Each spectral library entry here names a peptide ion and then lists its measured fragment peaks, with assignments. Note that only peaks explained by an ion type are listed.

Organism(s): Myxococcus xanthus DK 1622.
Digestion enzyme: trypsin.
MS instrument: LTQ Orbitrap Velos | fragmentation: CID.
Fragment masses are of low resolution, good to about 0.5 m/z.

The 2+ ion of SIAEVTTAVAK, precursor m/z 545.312
173.08 = 184 (a2)
201.21 = 202 (b2)
272.16 = 113 (b3)
317.23 = 66 (y3)
345.19 = 314 (y7²⁺)
388.24 = 74 (y4)
401.38 = 135 (b4)
445.37 = 122 (y9²⁺)
500.31 = 163 (b5)
536.03 = 590 (prec-H2O²⁺)
590.43 = 327 (y6)
601.32 = 72 (b6)
689.50 = 284 (y7)
690.43 = 161 (y7 M+1)
818.57 = 197 (y8)
872.54 = 95 (b9)
889.57 = 999 (y9)
890.58 = 185 (y9 M+1)
943.56 = 66 (b10)
Conf.: 99%